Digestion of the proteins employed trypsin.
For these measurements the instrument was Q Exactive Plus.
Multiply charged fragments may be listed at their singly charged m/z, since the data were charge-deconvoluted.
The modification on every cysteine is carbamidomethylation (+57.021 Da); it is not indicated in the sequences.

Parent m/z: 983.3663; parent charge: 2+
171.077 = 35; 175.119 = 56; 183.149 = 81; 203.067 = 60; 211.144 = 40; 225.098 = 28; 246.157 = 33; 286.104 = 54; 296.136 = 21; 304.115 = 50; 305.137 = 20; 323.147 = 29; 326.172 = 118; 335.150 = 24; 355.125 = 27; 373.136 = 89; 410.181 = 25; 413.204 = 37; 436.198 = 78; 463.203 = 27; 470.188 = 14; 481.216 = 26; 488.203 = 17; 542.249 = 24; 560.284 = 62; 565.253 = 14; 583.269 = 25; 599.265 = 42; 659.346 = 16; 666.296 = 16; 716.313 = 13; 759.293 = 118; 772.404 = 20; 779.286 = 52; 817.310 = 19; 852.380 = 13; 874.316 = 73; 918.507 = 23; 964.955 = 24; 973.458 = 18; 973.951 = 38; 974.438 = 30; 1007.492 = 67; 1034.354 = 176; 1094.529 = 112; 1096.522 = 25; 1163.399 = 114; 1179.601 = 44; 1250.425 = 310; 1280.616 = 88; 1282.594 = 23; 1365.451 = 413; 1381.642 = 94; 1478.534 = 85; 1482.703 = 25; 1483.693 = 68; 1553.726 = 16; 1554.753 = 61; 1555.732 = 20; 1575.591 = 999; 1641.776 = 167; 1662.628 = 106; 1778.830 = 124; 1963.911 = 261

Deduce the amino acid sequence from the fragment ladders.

Precursor: m/z 983.3663; charge: 2+; neutral mass: 1964.718 Da.

Beginning at water plus a proton (19.018), read the y ions from the C-terminus:
y1 175.119: +156.101 = R
y2 335.150: +160.031 = C(+57.02)
y3 436.198: +101.048 = T
y4 599.265: +163.067 = Y
y5 759.293: +160.028 = C(+57.02)
y6 874.316: +115.023 = D
y7 1034.354: +160.038 = C(+57.02)
y8 1163.399: +129.045 = E
y9 1250.425: +87.026 = S
y10 1365.451: +115.026 = D
y11 1478.534: +113.083 = L/I
y12 1575.591: +97.057 = P
y13 1662.628: +87.037 = S
From the end of the y ladder to the whole peptide (MH+): 303.10 = a gap of unknown composition

Stepping through the b ions from the N-terminus, beginning from a proton (1.007):
b2 203.067: +202.060 = a gap (could be A + M, or D + S, in either order)
b3 304.115: +101.048 = T
b5 488.203: +184.088 = a gap (could be P + S, in either order)
b7 716.313: +228.110 = a gap (could be D + L/I, or E + V, or M + P, in either order)

That gives [202.060]TSPLDSECDCYTCR; these steps do not settle the rest. L is written for L/I.

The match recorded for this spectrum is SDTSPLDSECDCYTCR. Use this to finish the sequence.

- SD: calculated 202.059, observed 202.060
Its calculated mass is 1964.719 Da, and the precursor gives 1964.718.

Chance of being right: 0.99
Peak identities:
  175.119 y(1)+
  183.149 int PL-CO
  203.067 b(2)+
  211.144 int PL
  286.104 b(3)-H2O+
  304.115 b(3)+
  326.172 int PLD
  335.150 y(2)+
  373.136 b(4)-H2O+
  413.204 int SPLD
  436.198 y(3)+
  470.188 b(5)-H2O+
  488.203 b(5)+
  542.249 int PLDSE
  583.269 b(6)-H2O+
  599.265 y(4)+
  716.313 b(7)+
  759.293 y(5)+
  779.286 y(12)-H2O++
  874.316 y(6)+
  1034.354 y(7)+
  1163.399 y(8)+
  1250.425 y(9)+
  1365.451 y(10)+
  1478.534 y(11)+
  1575.591 y(12)+
  1662.628 y(13)+